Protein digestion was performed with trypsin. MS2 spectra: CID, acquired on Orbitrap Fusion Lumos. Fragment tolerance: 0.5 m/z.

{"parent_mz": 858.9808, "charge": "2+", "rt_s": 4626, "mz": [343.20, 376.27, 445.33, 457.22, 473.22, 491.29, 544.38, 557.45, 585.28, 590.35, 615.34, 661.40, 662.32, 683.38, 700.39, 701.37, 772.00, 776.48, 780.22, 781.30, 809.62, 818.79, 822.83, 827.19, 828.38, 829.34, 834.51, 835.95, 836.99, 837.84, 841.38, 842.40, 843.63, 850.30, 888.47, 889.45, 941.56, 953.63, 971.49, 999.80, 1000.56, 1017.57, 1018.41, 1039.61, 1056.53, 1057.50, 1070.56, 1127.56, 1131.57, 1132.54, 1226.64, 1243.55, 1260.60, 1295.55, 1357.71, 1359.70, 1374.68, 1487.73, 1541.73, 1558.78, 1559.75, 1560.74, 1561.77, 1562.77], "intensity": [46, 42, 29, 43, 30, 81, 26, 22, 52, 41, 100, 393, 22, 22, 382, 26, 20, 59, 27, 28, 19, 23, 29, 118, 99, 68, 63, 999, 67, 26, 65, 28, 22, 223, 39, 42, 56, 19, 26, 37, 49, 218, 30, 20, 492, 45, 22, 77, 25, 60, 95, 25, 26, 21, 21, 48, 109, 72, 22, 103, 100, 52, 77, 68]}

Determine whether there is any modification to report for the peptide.
Yes, the peptide carries a TMT 6/10/11-plex tag on the N-terminus, formylation on S10 and a TMT 6/10/11-plex tag on K11.

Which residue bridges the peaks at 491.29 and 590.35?
The interval measures 99.06 and matches valine (V), residue mass 99.07.

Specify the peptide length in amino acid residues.
Its length is 11 residues.

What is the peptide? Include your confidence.
[TMT6plex]-LNQDQLDAVS[Formyl]K[TMT6plex]
Probability correct: 90%

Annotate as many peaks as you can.
  1056.53 b7
  661.40 y4
  700.39 b4
  850.30 precursor-H2O^2
  1017.57 y7
  1374.68 y10
  1226.64 b9
  491.29 y2
  1127.56 b8
  1132.54 y8
  776.48 y5
  941.56 b6
  585.28 b3
  1000.56 y7-NH3
  343.20 b1
  1057.50 b7 iso1
  457.22 b2
  889.45 y6
  376.27 y1
  590.35 y3
  1018.41 y7 iso1
  473.22 y2-H2O
  445.33 y6^2
  701.37 b4 iso1
  1260.60 y9
  1243.55 y9-NH3
  662.32 y4 iso1
  557.45 a3
  683.38 b4-NH3
  1357.71 y10-NH3
  1039.61 b7-NH3

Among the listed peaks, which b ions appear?
b1, b2, b3, b4, b6, b7, b8 and b9.

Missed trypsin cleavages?
No, none.

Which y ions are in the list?
y1, y2, y3, y4, y5, y6, y7, y8, y9 and y10.